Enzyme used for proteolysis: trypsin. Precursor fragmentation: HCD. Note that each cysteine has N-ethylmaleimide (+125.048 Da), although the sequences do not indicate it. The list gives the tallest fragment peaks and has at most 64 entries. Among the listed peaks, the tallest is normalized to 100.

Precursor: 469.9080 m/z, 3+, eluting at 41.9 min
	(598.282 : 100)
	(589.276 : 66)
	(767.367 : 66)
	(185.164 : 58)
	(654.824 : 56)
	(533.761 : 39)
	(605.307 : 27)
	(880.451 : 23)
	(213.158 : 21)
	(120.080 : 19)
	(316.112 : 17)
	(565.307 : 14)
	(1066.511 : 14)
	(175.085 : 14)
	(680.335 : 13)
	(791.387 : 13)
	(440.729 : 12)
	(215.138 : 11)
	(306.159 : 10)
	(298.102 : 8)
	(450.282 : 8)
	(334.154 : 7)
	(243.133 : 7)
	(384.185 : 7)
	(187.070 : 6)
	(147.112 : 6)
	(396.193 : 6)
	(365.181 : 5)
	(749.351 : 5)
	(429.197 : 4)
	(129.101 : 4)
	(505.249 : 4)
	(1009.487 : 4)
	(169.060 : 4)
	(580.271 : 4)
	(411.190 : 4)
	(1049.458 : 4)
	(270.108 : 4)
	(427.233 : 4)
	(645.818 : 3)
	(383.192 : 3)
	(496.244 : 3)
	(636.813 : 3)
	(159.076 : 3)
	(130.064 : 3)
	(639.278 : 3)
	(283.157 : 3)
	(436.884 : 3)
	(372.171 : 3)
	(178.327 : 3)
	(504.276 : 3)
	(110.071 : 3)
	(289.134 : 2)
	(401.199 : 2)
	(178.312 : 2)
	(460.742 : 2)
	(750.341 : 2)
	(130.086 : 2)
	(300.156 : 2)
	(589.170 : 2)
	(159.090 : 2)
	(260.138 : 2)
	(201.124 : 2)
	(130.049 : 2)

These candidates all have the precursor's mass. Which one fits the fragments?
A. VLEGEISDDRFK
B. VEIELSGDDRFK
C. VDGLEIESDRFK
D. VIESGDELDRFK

A
Match counts for b and y ions: 16 for A, 8 for B, 5 for C and 9 for D.

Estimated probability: 0.99
Interpreted peaks: 598.282: y10 2+ | 589.276: y10-H2O 2+ | 767.367: y6 | 185.164: a2 | 654.824: y11 2+ | 533.761: y9 2+ | 880.451: y7 | 213.158: b2 | 120.080: immonium F | 316.112: internal-EGE | 565.307: y4 | 1066.511: y9 | 680.335: y5 | 440.729: y7 2+ | 215.138: internal-LE-CO | 298.102: internal-EGE-H2O | 450.282: y3 | 243.133: internal-LE | 384.185: y6 2+ | 187.070: internal-EG | 147.112: y1 | 749.351: y6-H2O | 429.197: internal-LEGE | 129.101: y1-H2O | 505.249: y8 2+ | 1009.487: y8 | 169.060: internal-EG-H2O | 645.818: y11-H2O 2+ | 496.244: y8-H2O 2+ | 159.076: internal-EG-CO | 283.157: y4 2+ | 436.884: y11 3+ | 750.341: y6-NH3 | 130.086: y1-NH3 | 300.156: internal-LEG | 201.124: internal-IS